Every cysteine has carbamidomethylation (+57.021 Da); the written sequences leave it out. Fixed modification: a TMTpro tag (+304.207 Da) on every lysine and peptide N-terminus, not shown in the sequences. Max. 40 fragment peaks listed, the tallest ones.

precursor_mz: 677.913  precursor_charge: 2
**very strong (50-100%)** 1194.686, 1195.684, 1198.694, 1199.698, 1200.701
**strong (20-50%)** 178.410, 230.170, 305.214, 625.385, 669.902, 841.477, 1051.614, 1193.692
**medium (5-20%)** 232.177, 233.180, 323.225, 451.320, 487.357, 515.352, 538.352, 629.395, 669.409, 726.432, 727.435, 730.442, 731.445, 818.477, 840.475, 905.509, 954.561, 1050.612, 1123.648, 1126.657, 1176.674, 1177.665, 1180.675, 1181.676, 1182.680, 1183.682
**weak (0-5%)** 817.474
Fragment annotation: y_1 +K 451.320; y_2 +S 538.352; y_3 +S 625.385; y_4 +T 726.432; y_5 +N 840.475; b_2 +PL 515.352; b_3 +N 629.395; b_4 +T 730.442; b_5 +S 817.474; a_2 487.357; tag ion 305.214
Best match: PLNTSSK
Probability: 95%
Modifications: only the fixed ones | Chemical formula: C47[13C]14H105N11[15N]4O18 | Taxon: Homo sapiens | Measured neutral mass: 1353.811 Da | Order taken from the database: P1-L2

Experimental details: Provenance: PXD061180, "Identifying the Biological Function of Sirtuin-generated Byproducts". The biological material was derived from Homo sapiens. The protease used was trypsin. The instrument in this experiment was Orbitrap Fusion Lumos; ions were fragmented by HCD.